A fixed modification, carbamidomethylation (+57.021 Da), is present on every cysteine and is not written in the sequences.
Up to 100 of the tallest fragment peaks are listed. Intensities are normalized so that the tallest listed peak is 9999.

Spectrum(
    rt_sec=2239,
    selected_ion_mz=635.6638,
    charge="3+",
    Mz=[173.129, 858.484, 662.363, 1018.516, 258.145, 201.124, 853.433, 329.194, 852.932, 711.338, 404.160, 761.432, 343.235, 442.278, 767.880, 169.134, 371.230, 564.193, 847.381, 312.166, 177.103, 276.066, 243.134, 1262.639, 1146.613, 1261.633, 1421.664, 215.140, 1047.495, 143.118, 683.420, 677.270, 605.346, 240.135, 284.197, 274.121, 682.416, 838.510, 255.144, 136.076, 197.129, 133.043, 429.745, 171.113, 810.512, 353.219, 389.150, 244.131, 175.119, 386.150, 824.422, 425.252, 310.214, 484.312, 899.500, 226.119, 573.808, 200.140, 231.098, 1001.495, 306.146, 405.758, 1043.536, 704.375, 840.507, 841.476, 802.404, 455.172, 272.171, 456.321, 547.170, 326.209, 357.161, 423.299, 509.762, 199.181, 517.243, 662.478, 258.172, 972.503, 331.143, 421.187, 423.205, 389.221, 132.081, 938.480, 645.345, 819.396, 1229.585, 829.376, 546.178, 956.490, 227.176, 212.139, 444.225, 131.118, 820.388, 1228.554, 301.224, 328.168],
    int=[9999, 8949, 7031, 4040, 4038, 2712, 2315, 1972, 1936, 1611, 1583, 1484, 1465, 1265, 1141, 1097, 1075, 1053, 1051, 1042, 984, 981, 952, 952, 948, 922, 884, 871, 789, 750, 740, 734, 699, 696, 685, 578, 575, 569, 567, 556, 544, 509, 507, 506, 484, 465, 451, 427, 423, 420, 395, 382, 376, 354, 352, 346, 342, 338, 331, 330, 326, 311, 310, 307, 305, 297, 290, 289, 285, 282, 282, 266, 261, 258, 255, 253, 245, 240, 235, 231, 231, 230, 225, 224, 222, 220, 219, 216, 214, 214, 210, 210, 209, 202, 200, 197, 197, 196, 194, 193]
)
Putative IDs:
#1 SLGLICDKCPVGYIGPR: firm, 99%
Precursor mass error: +2.5 ppm; Intensity explained: 81%; Bond coverage: 15 of 16; Precursor neutral mass: 1903.970 Da; Residues whose order the peaks leave open: S1-L2
What each peak is:
* 133.043 = imm. C(cam)
* 136.076 = imm. Y
* 143.118 = internal LG-CO
* 169.134 = internal PV-CO
* 171.113 = internal LG
* 173.129 = a2
* 175.119 = y1
* 197.129 = internal PV
* 199.181 = internal LI-CO
* 201.124 = b2
* 227.176 = internal LI
* 240.135 = b3-H2O
* 244.131 = internal DK
* 255.144 = y2-NH3
* 258.145 = b3
* 272.171 = y2
* 274.121 = internal IC
* 276.066 = internal CD
* 284.197 = internal LGL
* 312.166 = y3-NH3
* 329.194 = y3
* 343.235 = a4
* 353.219 = b4-H2O
* 357.161 = internal CPV
* 371.230 = b4
* 389.150 = internal ICD
* 404.160 = internal CDK
* 425.252 = y4-NH3
* 429.745 = y8++
* 442.278 = y4
* 444.225 = internal GLIC
* 456.321 = a5
* 484.312 = b5
* 509.762 = y9++
* 517.243 = internal ICDK
* 564.193 = internal CDKC
* 573.808 = y10++
* 605.346 = y5
* 662.363 = y6
* 711.338 = y12++
* 761.432 = y7
* 767.880 = y13++
* 824.422 = y14++
* 852.932 = y15++
* 853.433 = y15++ iso1
* 858.484 = y8
* 1001.495 = y9-NH3
* 1018.516 = y9
* 1047.495 = b9
* 1146.613 = y10
* 1261.633 = y11
* 1262.639 = y11 iso1
* 1421.664 = y12

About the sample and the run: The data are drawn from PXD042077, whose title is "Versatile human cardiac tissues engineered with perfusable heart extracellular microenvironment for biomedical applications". The material is from Sus scrofa domesticus. Experimental condition: material: decellularized heart extracellular matrix hydrogel. Proteins were subjected to digestion with trypsin. MS/MS on Q Exactive HF, fragmentation by HCD.